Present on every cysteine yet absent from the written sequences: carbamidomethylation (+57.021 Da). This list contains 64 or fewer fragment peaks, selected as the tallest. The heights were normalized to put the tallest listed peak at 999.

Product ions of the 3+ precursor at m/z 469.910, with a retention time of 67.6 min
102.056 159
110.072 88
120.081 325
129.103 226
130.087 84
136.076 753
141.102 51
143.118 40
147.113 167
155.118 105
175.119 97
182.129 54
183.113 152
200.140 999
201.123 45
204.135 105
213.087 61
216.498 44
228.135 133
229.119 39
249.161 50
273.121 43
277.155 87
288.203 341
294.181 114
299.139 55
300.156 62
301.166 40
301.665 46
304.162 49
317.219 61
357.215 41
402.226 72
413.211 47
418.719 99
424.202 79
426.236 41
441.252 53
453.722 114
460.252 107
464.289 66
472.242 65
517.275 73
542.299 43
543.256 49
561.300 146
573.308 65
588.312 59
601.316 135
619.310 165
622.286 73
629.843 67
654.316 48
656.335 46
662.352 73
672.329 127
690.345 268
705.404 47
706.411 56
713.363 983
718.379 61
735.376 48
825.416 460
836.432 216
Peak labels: E immonium = 102.056, F immonium = 120.081, y1 = 175.119, y2 = 288.203, b3 = 357.215, y4 = 460.252, b4 = 472.242, y5 = 561.300, b5 = 619.310, y6-H2O = 672.329, y6 = 690.345, b6 = 718.379
Proposed sequence: KLDDFVETGDIR (confidence 99%)
Elemental formula: C61H98N16O22
Theoretical neutral mass: 1406.7042 Da
Share of listed intensity explained: 22%
Bonds covered: 8 of 11
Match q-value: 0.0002
Protein match: Lysosome membrane protein 2 (Scarb2, O35114)
Protein positions: 391-402
Protein's organism: Mus musculus
Precursor neutral mass: 1406.708 Da

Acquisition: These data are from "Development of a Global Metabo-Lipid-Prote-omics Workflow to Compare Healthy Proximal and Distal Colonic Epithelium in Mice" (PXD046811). This one is from Mus musculus. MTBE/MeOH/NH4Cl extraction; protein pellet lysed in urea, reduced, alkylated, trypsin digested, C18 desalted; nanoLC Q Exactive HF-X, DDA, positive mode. Recorded for this sample: genotype: wild type; health: healthy. The digestion used trypsin. Peptides were fragmented with HCD and the spectra were recorded on Q Exactive HF-X.